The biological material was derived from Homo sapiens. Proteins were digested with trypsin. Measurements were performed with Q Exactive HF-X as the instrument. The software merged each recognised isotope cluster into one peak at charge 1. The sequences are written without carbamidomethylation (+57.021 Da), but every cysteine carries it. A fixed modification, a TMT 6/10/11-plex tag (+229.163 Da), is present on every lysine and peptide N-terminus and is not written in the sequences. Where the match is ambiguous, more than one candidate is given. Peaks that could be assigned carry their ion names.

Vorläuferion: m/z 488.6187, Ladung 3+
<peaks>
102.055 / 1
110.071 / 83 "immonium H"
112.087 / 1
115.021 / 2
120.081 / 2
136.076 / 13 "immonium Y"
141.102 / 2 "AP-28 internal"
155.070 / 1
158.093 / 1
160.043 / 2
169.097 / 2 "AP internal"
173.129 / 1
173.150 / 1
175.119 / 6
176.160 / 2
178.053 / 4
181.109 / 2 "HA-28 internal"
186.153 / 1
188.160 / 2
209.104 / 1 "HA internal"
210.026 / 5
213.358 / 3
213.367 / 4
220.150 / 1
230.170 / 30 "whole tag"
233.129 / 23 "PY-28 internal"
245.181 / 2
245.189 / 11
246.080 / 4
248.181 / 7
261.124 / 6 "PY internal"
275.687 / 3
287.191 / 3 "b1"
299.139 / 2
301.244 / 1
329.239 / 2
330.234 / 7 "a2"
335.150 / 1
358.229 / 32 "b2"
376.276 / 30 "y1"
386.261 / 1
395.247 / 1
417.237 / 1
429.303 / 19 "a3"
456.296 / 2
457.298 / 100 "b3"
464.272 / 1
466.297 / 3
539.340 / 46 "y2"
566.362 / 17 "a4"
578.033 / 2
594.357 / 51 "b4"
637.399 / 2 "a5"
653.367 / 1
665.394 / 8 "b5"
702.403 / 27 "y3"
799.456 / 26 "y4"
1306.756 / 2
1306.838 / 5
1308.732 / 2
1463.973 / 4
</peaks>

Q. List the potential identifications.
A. GAVHAPYYK
Assignment confidence: 0.99
Alternatives: none